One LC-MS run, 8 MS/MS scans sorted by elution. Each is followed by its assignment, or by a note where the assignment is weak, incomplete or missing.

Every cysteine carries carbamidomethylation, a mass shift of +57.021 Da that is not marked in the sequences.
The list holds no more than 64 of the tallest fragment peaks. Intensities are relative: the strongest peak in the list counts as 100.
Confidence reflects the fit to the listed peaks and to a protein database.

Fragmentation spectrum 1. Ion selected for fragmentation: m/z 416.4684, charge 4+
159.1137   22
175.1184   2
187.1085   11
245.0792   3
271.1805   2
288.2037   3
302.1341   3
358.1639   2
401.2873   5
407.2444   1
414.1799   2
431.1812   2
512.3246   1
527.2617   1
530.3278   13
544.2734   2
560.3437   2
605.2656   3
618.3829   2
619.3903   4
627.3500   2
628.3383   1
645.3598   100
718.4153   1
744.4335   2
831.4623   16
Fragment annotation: 175.12 y1 +R
Possible identities:
1. SEHLIQTDTVNLHR 50%
2. VNRFAYHTGSEIIR 25%
3. none of these 25%
Different peptides fit this precursor.

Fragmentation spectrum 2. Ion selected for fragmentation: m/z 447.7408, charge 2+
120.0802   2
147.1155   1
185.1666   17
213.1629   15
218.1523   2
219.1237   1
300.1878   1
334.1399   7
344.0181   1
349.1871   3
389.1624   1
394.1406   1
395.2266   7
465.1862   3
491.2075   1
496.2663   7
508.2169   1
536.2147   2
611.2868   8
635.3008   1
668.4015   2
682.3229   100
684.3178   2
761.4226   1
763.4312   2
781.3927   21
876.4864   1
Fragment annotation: 147.12 y1 +K, 218.15 y2 +A, 349.19 y3 +M, 496.27 y4 +F, 611.29 y5 +D, 682.32 y6 +A, 781.39 y7 +V, 213.16 b2 +LV, 185.17 a2, 334.14 int. ADF, 465.19 int. ADFM, 120.08 imm. F
Possible identities:
1. LVADFMAK 99%
Monoisotopic mass: 893.4681 Da
Mass error: -1.1 ppm
Matched intensity: 88%

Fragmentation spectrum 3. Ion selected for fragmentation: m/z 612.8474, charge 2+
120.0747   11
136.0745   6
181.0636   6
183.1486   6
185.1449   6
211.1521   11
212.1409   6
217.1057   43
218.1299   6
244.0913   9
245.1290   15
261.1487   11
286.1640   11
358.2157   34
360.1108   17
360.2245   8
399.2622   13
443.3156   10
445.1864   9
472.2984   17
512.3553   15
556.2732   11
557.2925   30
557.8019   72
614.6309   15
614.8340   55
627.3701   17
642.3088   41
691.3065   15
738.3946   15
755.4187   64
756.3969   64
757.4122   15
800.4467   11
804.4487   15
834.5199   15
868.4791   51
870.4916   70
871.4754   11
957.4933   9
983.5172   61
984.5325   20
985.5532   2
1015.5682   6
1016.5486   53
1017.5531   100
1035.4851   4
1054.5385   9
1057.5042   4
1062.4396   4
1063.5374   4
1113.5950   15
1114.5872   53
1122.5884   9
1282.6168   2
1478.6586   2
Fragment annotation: -
Possible identities: none found

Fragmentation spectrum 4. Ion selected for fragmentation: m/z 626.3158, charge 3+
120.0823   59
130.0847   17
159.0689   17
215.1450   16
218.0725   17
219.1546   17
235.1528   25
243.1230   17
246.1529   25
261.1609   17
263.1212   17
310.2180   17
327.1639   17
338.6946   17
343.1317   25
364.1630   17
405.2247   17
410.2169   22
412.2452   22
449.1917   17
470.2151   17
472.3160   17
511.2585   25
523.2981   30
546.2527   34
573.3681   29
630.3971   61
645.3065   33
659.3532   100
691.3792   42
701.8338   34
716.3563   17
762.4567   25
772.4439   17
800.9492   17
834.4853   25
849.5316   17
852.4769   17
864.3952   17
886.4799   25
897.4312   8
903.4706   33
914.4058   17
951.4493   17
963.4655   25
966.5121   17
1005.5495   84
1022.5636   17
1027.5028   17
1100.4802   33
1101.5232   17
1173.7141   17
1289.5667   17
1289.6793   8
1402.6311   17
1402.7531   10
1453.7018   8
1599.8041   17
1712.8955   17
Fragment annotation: 246.15 y2 +AR, 472.32 y4 +LL, 573.37 y5 +T, 630.40 y6 +G, 834.49 y8 +GF, 523.30 b4, 1100.48 b10, 120.08 imm. F
Possible identities:
1. YVFITGCDSGFGTLLAR 90%
Monoisotopic mass: 1875.9189 Da
Mass error: +3.5 ppm
Matched intensity: 20%

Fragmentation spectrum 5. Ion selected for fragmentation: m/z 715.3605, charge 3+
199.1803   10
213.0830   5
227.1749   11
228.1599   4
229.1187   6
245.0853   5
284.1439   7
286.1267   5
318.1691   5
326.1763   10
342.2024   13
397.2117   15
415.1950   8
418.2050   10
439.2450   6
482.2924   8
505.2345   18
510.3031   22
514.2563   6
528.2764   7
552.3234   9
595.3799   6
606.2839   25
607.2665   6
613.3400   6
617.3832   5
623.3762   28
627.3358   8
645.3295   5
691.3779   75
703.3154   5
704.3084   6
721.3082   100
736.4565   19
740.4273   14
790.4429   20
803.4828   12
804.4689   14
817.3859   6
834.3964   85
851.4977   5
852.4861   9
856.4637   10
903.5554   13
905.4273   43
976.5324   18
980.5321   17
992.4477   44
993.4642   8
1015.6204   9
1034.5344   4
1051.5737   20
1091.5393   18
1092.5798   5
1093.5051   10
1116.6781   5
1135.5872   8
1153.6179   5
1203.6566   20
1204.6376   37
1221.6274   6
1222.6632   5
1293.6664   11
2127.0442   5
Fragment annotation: 418.21 y3 +NER, 505.23 y4 +S, 606.28 y5 +T, 721.31 y6 +D, 834.40 y7 +L, 905.43 y8 +A, 992.45 y9 +S, 1093.51 y10 +T, 397.21 b4, 623.38 b6 +IL, 736.46 b7 +L, 851.50 b8 +D, 980.53 b9 +E, 1051.57 b10 +A, 1221.63 b12-H2O, 595.38 a6, 199.18 int. II-CO, 227.17 int. II, 229.12 int. DI, 342.20 int. DII
Possible identities:
1. APDIILLDEATSALDTSNER 99%
Monoisotopic mass: 2143.0645 Da
Mass error: -2.2 ppm
Matched intensity: 50%

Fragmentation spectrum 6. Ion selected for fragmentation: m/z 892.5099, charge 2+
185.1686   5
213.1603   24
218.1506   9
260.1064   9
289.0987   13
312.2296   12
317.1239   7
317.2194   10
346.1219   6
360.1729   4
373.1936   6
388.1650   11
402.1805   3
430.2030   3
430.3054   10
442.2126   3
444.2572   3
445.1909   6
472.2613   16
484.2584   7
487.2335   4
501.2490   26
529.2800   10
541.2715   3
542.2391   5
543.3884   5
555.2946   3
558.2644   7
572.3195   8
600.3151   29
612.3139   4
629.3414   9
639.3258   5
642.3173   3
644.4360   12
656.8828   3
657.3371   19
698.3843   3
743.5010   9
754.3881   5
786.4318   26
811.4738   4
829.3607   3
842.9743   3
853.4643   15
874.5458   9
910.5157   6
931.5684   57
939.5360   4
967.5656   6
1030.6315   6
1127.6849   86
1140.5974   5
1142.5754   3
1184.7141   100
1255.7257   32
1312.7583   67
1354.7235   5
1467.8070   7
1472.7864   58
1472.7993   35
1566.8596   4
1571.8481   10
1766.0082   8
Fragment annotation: 218.15 y2 +AK, 317.22 y3 +V, 430.31 y4 +L, 543.39 y5 +L, 644.44 y6 +T, 743.50 y7 +V, 874.55 y8 +M, 931.57 y9 +G, 1030.63 y10 +V, 1127.68 y11 +P, 1184.71 y12 +G, 1255.73 y13 +A, 1312.76 y14 +G, 656.88 y14²⁺, 1472.80 y15 +C, 1571.85 y16 +V, 786.43 y16²⁺, 842.97 y17²⁺ +L, 213.16 b2 +VL, 312.23 b3 +V, 472.26 b4 +C, 529.28 b5 +G, 600.32 b6 +A, 657.34 b7 +G, 754.39 b8 +P, 853.46 b9 +V, 1140.60 b12 +GMV, 1354.72 b14 +TL, 1467.81 b15 +L, 1566.86 b16 +V, 639.33 b7-H2O, 572.32 a6, 629.34 a7, 260.11 int. VC, 289.10 int. CGA, 373.19 int. LVC, 388.17 int. VCGA, 484.26 int. PVGMV
Possible identities:
1. VLVCGAGPVGMVTLLVAK 99%
Monoisotopic mass: 1783.0100 Da
Mass error: -2.7 ppm
Matched intensity: 79%

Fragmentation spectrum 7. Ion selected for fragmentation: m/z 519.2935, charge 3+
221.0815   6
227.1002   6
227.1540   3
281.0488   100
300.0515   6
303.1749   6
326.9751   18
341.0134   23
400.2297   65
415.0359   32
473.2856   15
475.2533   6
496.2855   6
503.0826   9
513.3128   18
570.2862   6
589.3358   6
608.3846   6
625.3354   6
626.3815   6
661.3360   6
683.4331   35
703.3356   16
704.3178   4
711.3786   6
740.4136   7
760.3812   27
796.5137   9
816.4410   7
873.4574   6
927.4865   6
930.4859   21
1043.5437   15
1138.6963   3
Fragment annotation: 303.17 y3 +GAR, 400.23 y4 +P, 513.31 y5 +L, 683.43 y7 +GI, 796.51 y8 +L, 760.38 b7, 873.46 b8 +L, 930.49 b9 +G, 1043.54 b10 +I, 496.29 y5-NH3
Possible identities:
1. VGFPEVMLGILPGAR 90%
Monoisotopic mass: 1554.8592 Da
Mass error: -0.4 ppm
Matched intensity: 40%

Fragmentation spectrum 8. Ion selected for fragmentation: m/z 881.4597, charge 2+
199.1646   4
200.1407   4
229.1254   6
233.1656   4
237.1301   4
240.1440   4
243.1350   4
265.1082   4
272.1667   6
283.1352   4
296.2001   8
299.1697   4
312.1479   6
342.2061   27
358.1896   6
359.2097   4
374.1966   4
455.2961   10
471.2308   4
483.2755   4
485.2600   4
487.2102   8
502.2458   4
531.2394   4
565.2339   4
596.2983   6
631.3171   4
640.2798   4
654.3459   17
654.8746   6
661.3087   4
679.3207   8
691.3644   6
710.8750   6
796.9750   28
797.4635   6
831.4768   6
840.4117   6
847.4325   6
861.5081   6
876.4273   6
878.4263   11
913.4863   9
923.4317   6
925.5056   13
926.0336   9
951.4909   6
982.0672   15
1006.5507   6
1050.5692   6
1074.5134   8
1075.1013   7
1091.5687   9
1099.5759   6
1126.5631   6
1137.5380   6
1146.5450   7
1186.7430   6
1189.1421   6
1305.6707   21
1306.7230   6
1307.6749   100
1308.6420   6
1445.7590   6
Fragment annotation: -
Possible identities: no peptide assigned

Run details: For digestion, trypsin was used.